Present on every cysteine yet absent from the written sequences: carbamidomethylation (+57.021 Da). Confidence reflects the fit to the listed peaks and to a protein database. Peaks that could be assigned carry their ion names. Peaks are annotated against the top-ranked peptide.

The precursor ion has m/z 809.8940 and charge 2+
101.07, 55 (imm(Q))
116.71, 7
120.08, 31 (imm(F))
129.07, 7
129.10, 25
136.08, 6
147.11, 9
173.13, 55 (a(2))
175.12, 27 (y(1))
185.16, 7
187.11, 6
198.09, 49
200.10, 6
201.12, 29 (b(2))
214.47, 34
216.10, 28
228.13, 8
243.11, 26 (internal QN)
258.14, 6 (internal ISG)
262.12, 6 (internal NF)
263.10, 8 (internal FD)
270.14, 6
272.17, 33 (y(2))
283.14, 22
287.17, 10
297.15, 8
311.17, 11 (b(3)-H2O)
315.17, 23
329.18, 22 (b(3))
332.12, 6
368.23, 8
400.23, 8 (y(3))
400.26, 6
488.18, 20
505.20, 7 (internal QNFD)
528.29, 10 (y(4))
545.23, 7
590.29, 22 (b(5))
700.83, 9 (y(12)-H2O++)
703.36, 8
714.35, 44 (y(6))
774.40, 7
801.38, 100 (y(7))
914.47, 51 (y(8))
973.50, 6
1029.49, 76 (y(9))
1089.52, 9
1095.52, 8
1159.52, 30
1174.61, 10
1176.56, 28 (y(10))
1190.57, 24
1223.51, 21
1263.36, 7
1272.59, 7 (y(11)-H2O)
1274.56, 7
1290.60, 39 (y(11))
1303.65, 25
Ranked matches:
#1 SLQNFDISGEQQPR (0.99)
PTMs: none
Explained intensity: 60%
Bond coverage: 11 of 13
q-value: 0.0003
Order not fixed by the main ion series: S1-L2, G9-E10

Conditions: The proteins had been digested by trypsin. Which instrument? Q Exactive HF.